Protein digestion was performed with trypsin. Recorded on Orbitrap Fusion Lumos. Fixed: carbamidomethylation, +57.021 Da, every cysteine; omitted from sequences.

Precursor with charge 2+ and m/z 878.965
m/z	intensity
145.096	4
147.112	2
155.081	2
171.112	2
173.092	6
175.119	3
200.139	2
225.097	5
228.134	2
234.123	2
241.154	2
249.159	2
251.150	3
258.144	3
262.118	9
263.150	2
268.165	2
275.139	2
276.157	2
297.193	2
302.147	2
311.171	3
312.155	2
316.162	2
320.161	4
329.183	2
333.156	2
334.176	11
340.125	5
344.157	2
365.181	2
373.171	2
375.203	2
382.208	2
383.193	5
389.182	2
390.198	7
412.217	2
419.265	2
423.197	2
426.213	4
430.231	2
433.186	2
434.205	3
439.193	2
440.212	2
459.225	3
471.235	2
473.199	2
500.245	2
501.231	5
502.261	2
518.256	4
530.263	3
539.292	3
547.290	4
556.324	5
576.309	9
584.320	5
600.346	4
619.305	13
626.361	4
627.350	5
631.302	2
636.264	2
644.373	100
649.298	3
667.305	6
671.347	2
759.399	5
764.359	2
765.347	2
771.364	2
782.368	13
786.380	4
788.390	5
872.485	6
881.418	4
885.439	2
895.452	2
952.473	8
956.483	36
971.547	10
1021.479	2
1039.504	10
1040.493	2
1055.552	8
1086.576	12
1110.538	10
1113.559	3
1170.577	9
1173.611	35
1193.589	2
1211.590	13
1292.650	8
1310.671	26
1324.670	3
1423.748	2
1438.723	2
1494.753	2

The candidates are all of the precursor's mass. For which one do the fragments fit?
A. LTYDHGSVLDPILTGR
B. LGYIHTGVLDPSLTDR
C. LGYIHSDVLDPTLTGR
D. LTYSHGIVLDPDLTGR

Answer: C

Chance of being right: 99%
Interpreted peaks:
b2: 171.112
y1: 175.119
HS internal: 225.097
IH internal: 251.150
b3-H2O: 316.162
b3: 334.176
HSD internal: 340.125
HSDV internal: 439.193
GYIH internal: 471.235
a5: 556.324
b5: 584.320
y6-H2O: 626.361
y6-NH3: 627.350
y6: 644.373
b6: 671.347
y7: 759.399
b7: 786.380
y8: 872.485
b8: 885.439
y9: 971.547
y10: 1086.576
b10: 1113.559
y11: 1173.611
y12-H2O: 1292.650
y12: 1310.671
y13: 1423.748
Another precursor seems to contribute: TAFNLTASGIYTQNEK [z=2] - y1 147.112, b2 173.092, y2 276.157, b3 320.161, y3 390.198, b4 434.205, y4 518.256, b5 547.290, y5 619.305, y6 782.368, y7 895.452, y8 952.473, y9 1039.504, y10 1110.538, y11 1211.590, y12 1324.670, y13 1438.723